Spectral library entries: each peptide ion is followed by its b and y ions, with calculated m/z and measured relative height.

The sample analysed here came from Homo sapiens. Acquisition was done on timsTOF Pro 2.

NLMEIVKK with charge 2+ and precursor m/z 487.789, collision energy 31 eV
275.2078: 73 "y2" | 359.1747: 53 "b3" | 487.3603: 100 "y4" | 488.2173: 37 "b4" | 616.4028: 8 "y5" | 747.4433: 85 "y6" |
828.4648: 59 "b7" | 860.5274: 46 "y7"

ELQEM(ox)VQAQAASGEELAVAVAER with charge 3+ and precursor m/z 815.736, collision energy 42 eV
304.1616: 31 "y2" | 358.2085: 44 "y7^2+" | 375.1987: 35 "y3" | 474.2671: 46 "y4" | 500.2351: 40 "b4" | 545.3042: 94 "y5" |
644.3726: 58 "y6" | 647.2705: 6 "b5" | 651.3384: 37 "y13^2+" | 715.4097: 100 "y7" | 746.3389: 17 "b6" | 750.8863: 28 "y15^2+" |
786.4048: 46 "y16^2+" | 828.4938: 77 "y8" | 850.4341: 38 "y17^2+" | 874.3975: 23 "b7" | 945.4346: 31 "b8" | 957.5364: 25 "y9" |
1073.4932: 14 "b9" | 1086.5790: 30 "y10" | 1143.6005: 37 "y11" | 1144.5303: 47 "b10" | 1230.6324: 35 "y12" | 1301.6696: 33 "y13" |
1372.7067: 10 "y14"

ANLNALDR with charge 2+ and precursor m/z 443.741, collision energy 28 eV
299.1714: 34 "b3" | 403.2299: 45 "y3" | 413.2143: 65 "b4" | 474.2671: 31 "y4" | 588.3100: 27 "y5" | 701.3940: 100 "y6" |
712.3624: 32 "b7" | 815.4370: 34 "y7"

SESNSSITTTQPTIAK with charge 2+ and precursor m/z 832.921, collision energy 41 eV
304.1139: 53 "b3" | 331.2340: 58 "y3" | 418.1569: 99 "b4" | 505.1889: 48 "b5" | 529.3344: 100 "y5" | 592.2209: 34 "b6" |
657.3930: 66 "y6" | 705.3050: 63 "b7" | 758.4407: 17 "y7" | 806.3527: 34 "b8" | 859.4883: 41 "y8" | 907.4003: 34 "b9" |
960.5360: 63 "y9" | 1073.6201: 21 "y10" | 1136.5066: 36 "b11" | 1160.6521: 55 "y11" | 1247.6842: 44 "y12" | 1447.6910: 47 "b14" |
1448.7592: 6 "y14"

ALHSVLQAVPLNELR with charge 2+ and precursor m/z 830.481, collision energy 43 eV
322.1874: 47 "b3" | 409.2194: 44 "b4" | 508.2878: 26 "b5" | 621.3719: 47 "b6" | 741.4254: 100 "y6" | 749.4305: 27 "b7" |
820.4676: 28 "b8" | 840.4938: 58 "y7" | 911.5309: 21 "y8" | 919.5359: 63 "b9" | 1039.5895: 26 "y9" | 1152.6736: 48 "y10" |
1251.7419: 31 "y11" | 1338.7739: 20 "y12"

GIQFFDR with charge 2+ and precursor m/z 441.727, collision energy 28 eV
290.1459: 17 "y2" | 299.1714: 51 "b3" | 437.2143: 46 "y3" | 584.2827: 100 "y4" | 712.3413: 86 "y5"

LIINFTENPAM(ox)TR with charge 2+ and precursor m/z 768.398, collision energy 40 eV
227.1754: 88 "b2" | 423.2020: 100 "y3" | 454.3024: 35 "b4" | 591.2919: 79 "y5" | 601.3708: 72 "b5" | 705.3348: 68 "y6" |
831.4611: 25 "b7" | 834.3774: 73 "y7" | 935.4251: 64 "y8" | 1042.5568: 77 "b9" | 1082.4935: 46 "y9" | 1196.5365: 38 "y10" |
1309.6205: 27 "y11"

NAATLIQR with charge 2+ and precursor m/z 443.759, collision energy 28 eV
257.1244: 38 "b3" | 303.1775: 38 "y2" | 416.2616: 58 "y3" | 529.3456: 29 "y4" | 630.3933: 100 "y5" | 701.4305: 87 "y6" |
772.4676: 12 "y7"